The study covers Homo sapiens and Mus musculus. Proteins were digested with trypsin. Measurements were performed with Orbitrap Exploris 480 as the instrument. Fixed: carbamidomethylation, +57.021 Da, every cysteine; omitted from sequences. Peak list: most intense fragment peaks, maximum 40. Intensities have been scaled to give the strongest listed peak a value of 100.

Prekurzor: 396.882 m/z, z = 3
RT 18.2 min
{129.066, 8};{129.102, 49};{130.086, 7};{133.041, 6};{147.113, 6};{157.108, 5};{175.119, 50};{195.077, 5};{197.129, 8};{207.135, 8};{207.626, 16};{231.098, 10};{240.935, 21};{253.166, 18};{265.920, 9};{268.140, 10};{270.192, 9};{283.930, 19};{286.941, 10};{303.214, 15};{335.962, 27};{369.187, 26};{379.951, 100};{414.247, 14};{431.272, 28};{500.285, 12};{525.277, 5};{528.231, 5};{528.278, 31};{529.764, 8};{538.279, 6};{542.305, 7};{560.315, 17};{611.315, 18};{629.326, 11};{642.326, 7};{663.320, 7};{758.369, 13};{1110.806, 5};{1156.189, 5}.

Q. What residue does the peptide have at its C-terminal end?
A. R = arginine.

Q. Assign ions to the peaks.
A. 175.119 = y1+; 303.214 = y2+; 431.272 = y3+; 560.315 = y4+; 538.279 = y8++; 270.192 = b2+; 528.278 = b4+; 629.326 = b5+; 758.369 = b6+; 157.108 = y1-H2O+; 414.247 = y3-NH3+; 207.626 = y3-NH3++; 542.305 = y4-H2O+; 529.764 = y8-NH3++; 253.166 = b2-NH3+; 611.315 = b5-H2O+; 500.285 = a4+; 231.098 = ET internal

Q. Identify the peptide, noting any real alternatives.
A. LREETEQKR, 99%

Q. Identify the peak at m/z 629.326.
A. Identity of m/z 629.326: b5+ - the first 5 residues (LREET), charge 1+.

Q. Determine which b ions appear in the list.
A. b2, b4, b5 and b6.

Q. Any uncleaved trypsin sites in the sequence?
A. 2 altogether: after R2 and K8.